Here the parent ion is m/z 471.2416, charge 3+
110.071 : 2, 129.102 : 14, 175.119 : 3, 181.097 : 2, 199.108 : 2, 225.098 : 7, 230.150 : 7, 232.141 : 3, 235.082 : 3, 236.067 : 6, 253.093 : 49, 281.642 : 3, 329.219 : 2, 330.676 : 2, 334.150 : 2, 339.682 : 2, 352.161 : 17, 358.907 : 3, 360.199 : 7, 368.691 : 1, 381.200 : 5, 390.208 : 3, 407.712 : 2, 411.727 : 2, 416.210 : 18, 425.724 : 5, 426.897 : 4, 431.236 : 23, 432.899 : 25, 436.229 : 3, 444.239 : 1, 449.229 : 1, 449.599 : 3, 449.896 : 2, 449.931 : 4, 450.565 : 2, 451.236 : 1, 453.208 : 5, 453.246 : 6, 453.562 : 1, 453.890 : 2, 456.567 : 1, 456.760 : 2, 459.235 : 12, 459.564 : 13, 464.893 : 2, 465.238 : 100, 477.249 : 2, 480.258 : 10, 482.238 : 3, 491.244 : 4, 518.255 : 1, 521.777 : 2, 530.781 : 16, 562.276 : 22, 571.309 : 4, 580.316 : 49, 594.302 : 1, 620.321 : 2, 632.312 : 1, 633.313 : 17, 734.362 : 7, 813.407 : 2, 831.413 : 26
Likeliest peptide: DHVTKPTAMAQGR
Certainty: 0.99
Competing matches: -
Mods: none
Formula: C58H98N20O19S
Error: -0.6 ppm
Matched intensity: 83%
Bond coverage: 12 of 12
Observed mass: 1410.703 Da
Residues whose order the peaks leave open: none
Identified fragments:
mz,ion
175.119,y(1)
232.141,y(2)
360.199,y(3)
431.236,y(4)
562.276,y(5)
281.642,y(5)²⁺
633.313,y(6)
734.362,y(7)
831.413,y(8)
416.210,y(8)²⁺
480.258,y(9)²⁺
530.781,y(10)²⁺
580.316,y(11)²⁺
432.899,y(12)³⁺
253.093,b(2)
352.161,b(3)
453.208,b(4)
339.682,b(6)²⁺
390.208,b(7)²⁺
425.724,b(8)²⁺
491.244,b(9)²⁺
813.407,y(8)-H2O
521.777,y(10)-H2O²⁺
571.309,y(11)-H2O²⁺
235.082,b(2)-H2O
334.150,b(3)-H2O
330.676,b(6)-H2O²⁺
381.200,b(7)-H2O²⁺
482.238,b(9)-H2O²⁺
518.255,b(10)-NH3²⁺
225.098,a(2)
465.238,p-H2O³⁺
181.097,internal PT-H2O
199.108,internal PT
230.150,internal TK
329.219,internal VTK
110.071,H immonium

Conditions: The sample: run type: standard. Fragmentation was carried out by HCD. Material: synthetic peptides.